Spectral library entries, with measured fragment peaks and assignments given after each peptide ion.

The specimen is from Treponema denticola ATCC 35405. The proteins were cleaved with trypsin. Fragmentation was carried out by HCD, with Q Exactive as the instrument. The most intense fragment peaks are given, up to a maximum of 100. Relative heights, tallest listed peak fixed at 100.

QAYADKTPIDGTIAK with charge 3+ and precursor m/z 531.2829
948.501/5%
915.526/5% y9+
884.494/6%
877.456/4%
814.466/34% y8+
813.453/8%
796.456/4% y8-H2O+
761.348/11% b7-NH3+
743.335/8%
721.363/6%
717.418/12% y7+
699.305/5%
659.318/5% b6-H2O+
657.362/9%
656.354/5%
634.329/7%
633.327/6%
604.331/29% y6+
579.314/6%
570.334/8%
569.333/7%
548.248/4%
489.304/20% y5+
484.239/7% internal PIDGT
466.231/15%
458.225/4%
440.212/5%
418.266/6%
417.181/4% b4-NH3+
416.199/10% b4-H2O+
407.739/9% y8++
407.233/4%
398.205/4%
387.189/6% internal IDGT
383.192/5% internal PIDG
380.686/4% b7-H2O++
375.223/4%
369.178/9%
363.167/3% b3+
354.179/6%
350.130/5%
349.666/15%
346.140/10% b3-NH3+
345.157/8% b3-H2O+
343.234/3%
341.184/6%
340.186/3%
331.234/9% y3+
326.171/11% internal PID
318.145/6%
315.167/5% internal ADK
314.135/6%
313.223/4% y3-H2O+
305.182/21%
298.212/6%
297.157/7%
294.148/7%
287.171/4%
283.140/4%
274.104/12% internal DGT
272.160/5% internal GTI
262.139/5%
256.093/10% internal DGT-H2O
254.150/5% internal GTI-H2O
244.129/21%
242.150/13%
235.108/9%
234.145/16%
230.151/4%
228.098/3%
227.176/14%
227.102/6%
226.119/19%
218.150/27% y2+
216.135/3%
211.144/5%
209.092/3%
207.113/15%
200.140/7% y2-H2O+
200.103/9% b2+
199.181/11%
185.129/22%
183.150/26%
183.077/6% b2-NH3+
182.093/26% b2-H2O+
175.119/3%
172.108/16% a2+
169.134/3%
167.118/4%
159.077/4%
157.134/22%
157.097/4%
155.082/27%
154.098/19%
151.087/4%
147.113/30% y1+
136.076/100% Imm-Y
130.086/19% y1-NH3+
129.102/84% y1-H2O+
127.087/3%
Estimated probability: 0.99

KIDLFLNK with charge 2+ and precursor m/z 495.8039
862.504/3% y7+
749.420/7% y6+
732.401/2% y6-NH3+
718.432/2%
634.398/3% y5+
617.368/4% b5+
599.376/6%
589.368/5% a5+
574.336/2%
572.341/2%
521.311/5% y4+
504.284/2% y4-NH3+
502.329/2%
489.273/5% internal IDLF
470.301/2% b4+
461.252/3%
453.272/4% b4-NH3+
442.306/3% a4+
425.276/3%
397.211/2%
391.209/4%
390.210/2%
376.187/20% internal DLF
375.203/2% internal FLN
374.241/12% y3+
371.228/2%
363.213/3%
357.214/6% b3+
342.203/9% internal IDL
340.187/14% b3-NH3+
339.203/5% b3-H2O+
331.171/3%
330.192/4%
329.222/1% a3+
311.209/1%
303.146/2%
270.181/3%
269.103/2%
261.157/28% y2+
260.197/6%
254.149/2%
251.150/2%
244.165/4%
244.129/8% y2-NH3+
243.146/2% y2-H2O+
242.186/3% b2+
239.082/3%
235.145/3%
235.119/3%
234.146/6%
233.165/11%
231.150/3%
229.118/16%
228.134/3%
227.103/3%
226.154/6%
226.119/17%
225.158/2% b2-NH3+
224.176/4% b2-H2O+
216.134/2%
215.139/2%
214.191/4% a2+
213.160/2%
211.144/5%
211.087/3%
209.092/8%
201.124/7%
200.140/2%
199.181/2%
199.108/3%
198.124/3%
197.165/16%
197.129/2%
187.145/2%
187.108/2%
185.165/3%
184.108/2%
183.150/4%
183.114/2%
175.119/11%
173.129/5%
171.113/2%
169.134/2%
169.098/2%
167.118/2%
166.062/2%
159.092/2%
158.093/3%
157.134/2%
155.118/2%
152.144/2%
147.113/23% y1+
143.118/4%
141.102/2%
136.076/13%
130.086/20% y1-NH3+
129.102/100% y1-H2O+
129.066/2%
127.087/2%
120.081/32% Imm-F
Estimated probability: 0.99

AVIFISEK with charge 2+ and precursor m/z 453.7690
736.426/16% y6+
623.341/30% y5+
605.329/1% y5-H2O+
476.272/32% y4+
461.274/1% internal IFIS
459.223/4%
458.261/4% y4-H2O+
441.218/3%
374.245/3% internal IFI
363.188/61% y3+
348.193/5% internal FIS
345.175/5% y3-H2O+
330.182/6% internal FIS-H2O
327.166/1%
312.183/1%
312.155/5%
309.157/1%
284.197/4% b3+
276.156/14% y2+
261.188/1%
261.160/43% internal IF
258.145/16% y2-H2O+
240.135/5%
239.175/1%
233.165/45% internal IF-CO
217.083/8% internal SE
213.160/1% internal VI
201.124/4% internal IS
189.087/6% internal SE-CO
185.165/6% internal VI-CO
183.113/4% internal IS-H2O
175.119/3%
171.113/34% b2+
170.093/3%
157.134/8%
147.113/30% y1+
143.118/100% a2+
143.106/1%
130.086/11% y1-NH3+
129.102/18% y1-H2O+
120.081/27% Imm-F
Estimated probability: 0.99

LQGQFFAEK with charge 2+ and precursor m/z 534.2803
954.472/6% y8+
953.484/5%
937.444/17% y8-NH3+
840.392/17%
826.410/45% y7+
752.366/8% y6-NH3+
727.308/17%
724.346/7%
709.299/6%
662.308/5%
661.313/6%
641.329/29% y5+
635.282/5%
598.267/18%
591.259/7%
590.274/5%
563.259/7%
551.263/7%
531.223/5%
506.240/9%
494.262/51% y4+
468.732/15% y8-H2O++
454.280/12%
452.229/5%
444.188/22%
443.203/6%
438.237/11%
435.203/6%
427.161/5%
423.202/6% internal QFF
418.139/6%
417.186/5%
416.192/12%
409.181/6%
406.177/6%
404.193/5%
400.127/8%
399.166/16%
366.181/20% internal FFA
359.173/8%
348.192/8%
348.158/9% internal FAE
347.193/60% y3+
333.156/44% internal GQF
329.092/13%
316.130/5%
314.146/9% internal QGQ
311.172/7%
310.177/17%
300.130/6%
299.171/8% b3+
297.120/57%
296.134/7%
295.144/26%
289.097/23%
288.203/6%
288.134/7%
276.157/27% y2+
267.150/20%
261.157/5%
260.197/7%
258.145/35% y2-H2O+
243.135/7%
242.150/27% b2+
240.134/17%
233.165/5%
232.093/6%
231.115/10%
227.176/22%
226.120/7%
225.123/31% b2-NH3+
219.113/19%
218.059/5%
215.140/12%
214.155/5% a2+
208.097/31%
201.084/9%
199.181/49%
197.128/11%
191.118/5%
186.088/69%
175.119/27%
173.129/14%
173.092/6%
171.113/7%
169.134/6%
169.061/20%
168.077/5%
158.093/11%
147.113/75% y1+
145.061/7%
143.118/15%
141.066/6%
136.076/68%
133.043/8%
131.118/100%
130.086/53% y1-NH3+
129.102/91% y1-H2O+
129.066/9%
120.081/90% Imm-F
Estimated probability: 0.99

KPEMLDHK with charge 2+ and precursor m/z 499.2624
869.419/20% y7+
851.409/9% b7+
833.404/2% b7-H2O+
772.362/8% y6+
770.412/2%
754.353/6% y6-H2O+
741.327/8%
723.315/10% internal PEMLDH
714.349/6% b6+
697.324/3% b6-NH3+
695.316/3%
643.325/9% y5+
627.396/2%
625.317/3% y5-H2O+
599.327/2% b5+
598.275/2%
586.254/11% internal PEMLD
568.240/2%
512.284/2% y4+
497.220/2% internal MLDH
494.269/2% y4-H2O+
482.239/2%
471.226/2% internal PEML
469.222/3%
443.298/6%
443.235/2%
435.218/2% y7++
432.058/2%
426.209/3% b7++
421.892/3%
399.198/9% y3+
384.188/2%
381.187/4% y3-H2O+
366.176/2% internal LDH
358.144/14% internal PEM
355.199/2% b3+
345.917/52%
345.877/3%
338.182/9%
337.187/3% b3-H2O+
329.902/2%
328.917/2%
327.907/2%
310.682/2%
297.193/2%
297.158/2%
284.172/32% y2+
275.209/2%
271.105/2%
269.941/3%
266.162/23% y2-H2O+
254.934/3%
253.093/10%
251.931/6%
251.150/3%
249.934/1%
248.150/3%
244.130/2%
244.091/2%
242.150/2%
240.133/2%
235.120/2%
234.145/3%
227.103/26%
226.155/10% b2+
226.118/6%
225.098/3%
219.111/2%
209.128/6% b2-NH3+
203.104/2%
201.124/2%
199.180/6%
199.108/14%
199.072/2%
189.956/2%
187.961/3%
185.092/2%
183.112/2%
175.120/20%
173.128/11%
171.113/2%
169.134/2%
166.062/3%
165.139/2%
165.103/2%
158.092/3%
156.077/13%
155.081/1%
152.948/1%
147.113/30% y1+
147.044/1%
143.118/2%
138.067/2%
136.076/21%
133.042/2%
130.087/30% y1-NH3+
129.112/1%
129.102/100% y1-H2O+
129.093/3%
120.081/2%
Estimated probability: 0.99